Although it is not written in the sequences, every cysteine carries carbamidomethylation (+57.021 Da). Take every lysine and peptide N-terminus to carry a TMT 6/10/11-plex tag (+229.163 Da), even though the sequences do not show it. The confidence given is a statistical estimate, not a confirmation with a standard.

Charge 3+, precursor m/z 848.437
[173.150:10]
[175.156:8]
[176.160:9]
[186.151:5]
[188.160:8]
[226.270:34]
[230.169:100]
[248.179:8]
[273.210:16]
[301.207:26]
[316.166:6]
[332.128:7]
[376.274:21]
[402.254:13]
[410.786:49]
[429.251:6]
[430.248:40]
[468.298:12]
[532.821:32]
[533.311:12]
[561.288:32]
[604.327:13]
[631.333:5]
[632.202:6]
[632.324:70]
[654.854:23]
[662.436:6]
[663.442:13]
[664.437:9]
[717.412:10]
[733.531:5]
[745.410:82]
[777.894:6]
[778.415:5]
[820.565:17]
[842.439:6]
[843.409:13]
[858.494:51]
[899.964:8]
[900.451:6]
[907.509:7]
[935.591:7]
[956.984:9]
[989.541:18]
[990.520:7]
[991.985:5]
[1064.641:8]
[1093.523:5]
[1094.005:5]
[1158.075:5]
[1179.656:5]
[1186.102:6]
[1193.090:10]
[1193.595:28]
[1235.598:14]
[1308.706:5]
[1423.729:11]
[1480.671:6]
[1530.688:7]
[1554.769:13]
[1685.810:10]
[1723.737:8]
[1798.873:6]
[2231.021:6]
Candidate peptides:
1. AEMALLMMDEDEDSKK (prob. 0.99)
PTMs: only the fixed ones
Elemental formula: C99[13C]12H186N21[15N]3O36S3
Calculated monoisotopic mass: 2542.2937 Da
Share of listed intensity explained: 74%
Bond coverage: 15 of 15
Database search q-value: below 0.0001
Source protein: ESF1 homolog (ESF1, Q9H501)
Position in protein: 706-721
Measured neutral mass: 2542.289 Da
Order not shown by the fragments: none
Explained peaks: {"230.169": "cleaved tag", "273.210": "a1", "301.207": "b1", "316.166": "int MAL", "332.128": "int EMA", "376.274": "y1", "402.254": "a2", "410.786": "y3(2+)", "429.251": "int MALL", "430.248": "b2", "468.298": "y4(2+)", "532.821": "y5(2+)", "561.288": "b3", "604.327": "a4", "632.324": "b4", "654.854": "y7(2+)", "717.412": "a5", "733.531": "y2", "745.410": "b5", "777.894": "y9(2+)", "820.565": "y3", "842.439": "parent-H2O(3+)", "843.409": "y10(2+)", "858.494": "b6", "935.591": "y4", "989.541": "b7", "1064.641": "y5", "1179.656": "y6", "1235.598": "b9", "1308.706": "y7", "1423.729": "y8", "1554.769": "y9", "1685.810": "y10", "1723.737": "b13"}

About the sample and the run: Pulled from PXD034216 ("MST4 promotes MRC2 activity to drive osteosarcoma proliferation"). The specimen is from Homo sapiens. Sample details: strain: SaOS-2; material: osteosarcoma cells; tmt mix: MST4 overexpression and empty vector control, three replicates each. Digestion enzyme: trypsin. MS instrument: Orbitrap Fusion | fragmentation: HCD.